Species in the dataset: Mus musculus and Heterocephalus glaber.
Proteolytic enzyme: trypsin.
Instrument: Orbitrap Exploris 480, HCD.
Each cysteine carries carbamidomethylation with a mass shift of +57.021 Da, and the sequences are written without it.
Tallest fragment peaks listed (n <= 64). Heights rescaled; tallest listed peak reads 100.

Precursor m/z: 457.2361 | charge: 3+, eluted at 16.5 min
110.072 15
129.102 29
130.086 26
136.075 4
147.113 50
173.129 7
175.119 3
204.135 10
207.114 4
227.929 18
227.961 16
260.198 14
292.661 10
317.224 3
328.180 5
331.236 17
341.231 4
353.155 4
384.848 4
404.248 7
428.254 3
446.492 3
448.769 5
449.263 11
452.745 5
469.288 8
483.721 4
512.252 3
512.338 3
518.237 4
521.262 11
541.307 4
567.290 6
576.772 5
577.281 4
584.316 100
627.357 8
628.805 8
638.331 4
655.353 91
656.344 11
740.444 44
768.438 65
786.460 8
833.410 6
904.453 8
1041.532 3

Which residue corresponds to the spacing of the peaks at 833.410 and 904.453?
Gap of 71.043 observed, consistent with residue mass 71.037 for alanine (A).

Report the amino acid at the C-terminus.
Lysine (K)

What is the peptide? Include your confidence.
LSQHAYEHSLGK (confidence 0.99)

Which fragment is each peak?
y1 147.113; y1-18 129.102; y1-17 130.086; immonium H 110.072; y9^2 521.262; y2 204.135; y11^2 628.805; y8 904.453; y4 404.248; a2 173.129; y7 833.410; y10-17^2 576.772; b9-18^2 518.237; immonium Y 136.075; int. SQH 353.155; b8^2 483.721; y5 541.307; y9-18^2 512.252; y9 1041.532; y3 317.224

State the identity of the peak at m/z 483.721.
The signal at m/z 483.721 is annotated b8^2: the first 8 residues (LSQHAYEH), charge 2+.